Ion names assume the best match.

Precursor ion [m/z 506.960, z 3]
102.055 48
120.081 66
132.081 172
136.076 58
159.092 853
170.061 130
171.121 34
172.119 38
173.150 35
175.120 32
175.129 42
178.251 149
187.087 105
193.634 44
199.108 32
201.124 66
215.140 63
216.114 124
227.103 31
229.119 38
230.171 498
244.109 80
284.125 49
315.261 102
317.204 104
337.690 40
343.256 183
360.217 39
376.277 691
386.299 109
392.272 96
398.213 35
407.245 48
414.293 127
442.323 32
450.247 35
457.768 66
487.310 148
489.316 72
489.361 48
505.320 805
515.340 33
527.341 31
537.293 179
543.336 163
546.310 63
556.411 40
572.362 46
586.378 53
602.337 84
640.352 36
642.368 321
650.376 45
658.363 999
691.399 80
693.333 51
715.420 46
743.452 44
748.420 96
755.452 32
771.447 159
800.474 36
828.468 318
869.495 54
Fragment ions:
* 376.277 = y1+
* 505.320 = y2+
* 691.399 = y3+
* 748.420 = y4+
* 343.256 = b1+
* 414.293 = b2+
* 543.336 = b3+
* 658.363 = b4+
* 771.447 = b5+
* 828.468 = b6+
* 487.310 = y2-H2O+
* 337.690 = y3-NH3++
* 640.352 = b4-H2O+
* 315.261 = a1+
* 386.299 = a2+
* 515.340 = a3+
* 743.452 = a5+
* 800.474 = a6+
* 201.124 = int(DL-CO)
* 216.114 = int(GW-CO)
* 229.119 = int(DL)
* 244.109 = int(GW)
* 102.055 = imm. E
* 159.092 = imm. W
* 230.171 = tag ion
Match: [TMT6plex]-LAEDLGWEK[TMT6plex]
Certainty: 0.99
PTMs: a TMT 6/10/11-plex tag on the N-terminus and a TMT 6/10/11-plex tag on K9 | Chemical formula: C64[13C]8H113N13[15N]2O20 | Theoretical neutral mass: 1517.8495 Da | Matched intensity: 69% | Protein match: Metal dependent phosphohydrolase (Dhaf_4392, B8FVJ5) | Location: 259-267 | Organism: Desulfitobacterium hafniense | Neutral mass: 1517.858 Da | Residues whose order the peaks leave open: none

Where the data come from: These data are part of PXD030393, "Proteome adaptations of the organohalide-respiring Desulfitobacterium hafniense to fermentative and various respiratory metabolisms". The sample was obtained from Desulfitobacterium hafniense DCB-2. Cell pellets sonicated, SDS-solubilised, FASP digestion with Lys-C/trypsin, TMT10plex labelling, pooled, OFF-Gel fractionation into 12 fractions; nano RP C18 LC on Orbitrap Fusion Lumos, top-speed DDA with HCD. Sample conditions: strain: DCB-2; material: cells; extract: OFF-Gel peptide fraction; fraction: 01. Proteins were subjected to digestion with trypsin. These are HCD spectra acquired on Orbitrap Fusion Lumos.